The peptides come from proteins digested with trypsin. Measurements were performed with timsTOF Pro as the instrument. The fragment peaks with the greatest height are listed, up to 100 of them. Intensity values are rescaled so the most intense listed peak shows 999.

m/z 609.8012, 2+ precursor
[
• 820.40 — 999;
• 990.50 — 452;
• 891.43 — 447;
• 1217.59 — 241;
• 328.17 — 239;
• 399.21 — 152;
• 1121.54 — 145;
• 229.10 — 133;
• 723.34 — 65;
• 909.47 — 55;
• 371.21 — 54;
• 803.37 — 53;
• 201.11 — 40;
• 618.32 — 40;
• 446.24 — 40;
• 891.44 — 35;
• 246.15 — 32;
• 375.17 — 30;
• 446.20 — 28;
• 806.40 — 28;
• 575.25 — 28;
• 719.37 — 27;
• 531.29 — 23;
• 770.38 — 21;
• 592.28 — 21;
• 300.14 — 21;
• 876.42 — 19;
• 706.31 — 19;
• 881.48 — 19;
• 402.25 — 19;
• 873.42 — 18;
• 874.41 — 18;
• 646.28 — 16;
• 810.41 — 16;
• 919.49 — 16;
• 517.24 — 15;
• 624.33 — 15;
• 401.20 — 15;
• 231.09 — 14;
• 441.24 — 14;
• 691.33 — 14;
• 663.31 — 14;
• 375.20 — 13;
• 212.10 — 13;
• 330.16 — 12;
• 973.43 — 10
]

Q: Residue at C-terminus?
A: R (arginine).

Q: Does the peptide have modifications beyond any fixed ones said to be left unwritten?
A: The answer is no.

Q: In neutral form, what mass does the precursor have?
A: The calculation (m/z − 1.00728) × 2 returns 1217.588 Da.

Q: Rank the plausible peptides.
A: PMVAPNYAEAR
Confidence: near certain, 99%
Alternative assignments: -

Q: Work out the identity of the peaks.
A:
  201.11 a2
  212.10 int PN
  229.10 b2
  246.15 y2
  328.17 b3
  371.21 a4
  375.17 int PNY
  375.20 y3
  399.21 b4
  446.20 int APNY
  446.24 y4
  575.25 int PNYAE
  592.28 y5-NH3
  646.28 int PNYAEA
  706.31 y6-NH3
  723.34 y6
  803.37 y7-NH3
  820.40 y7
  873.42 y8-H2O
  874.41 y8-NH3
  891.43 y8
  973.43 b9
  990.50 y9
  1121.54 y10

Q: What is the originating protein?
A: ROS/MUCR transcriptional regulator MucR2 (mucR2, A0A0H3C684), residues 108 to 118.

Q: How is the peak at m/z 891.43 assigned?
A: m/z 891.43 = y8; the last 8 residues (APNYAEAR), charge 1+.

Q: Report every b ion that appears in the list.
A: b2, b3, b4 and b9.